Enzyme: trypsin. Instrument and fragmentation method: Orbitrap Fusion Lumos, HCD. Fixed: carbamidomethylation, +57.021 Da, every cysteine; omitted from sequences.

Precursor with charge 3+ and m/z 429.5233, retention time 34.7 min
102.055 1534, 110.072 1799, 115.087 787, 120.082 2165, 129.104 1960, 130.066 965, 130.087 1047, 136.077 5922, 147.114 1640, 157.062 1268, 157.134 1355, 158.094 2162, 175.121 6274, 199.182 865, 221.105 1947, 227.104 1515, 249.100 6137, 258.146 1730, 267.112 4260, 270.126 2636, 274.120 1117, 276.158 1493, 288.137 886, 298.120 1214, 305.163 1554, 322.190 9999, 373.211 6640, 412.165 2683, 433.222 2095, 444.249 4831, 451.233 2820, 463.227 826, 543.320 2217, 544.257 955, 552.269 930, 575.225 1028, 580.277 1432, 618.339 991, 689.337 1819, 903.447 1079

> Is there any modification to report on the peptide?
None to report.

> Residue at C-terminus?
It is arginine (R).

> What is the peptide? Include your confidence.
* EHYYNEEFR - confident

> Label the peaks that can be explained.
102.055 a1, 110.072 imm H, 120.082 imm F, 136.077 imm Y, 158.094 y1-NH3, 175.121 y1, 249.100 b2-H2O, 267.112 b2, 305.163 y2-NH3, 322.190 y2, 412.165 b3-H2O, 433.222 y3-H2O, 451.233 y3, 575.225 b4-H2O, 580.277 y4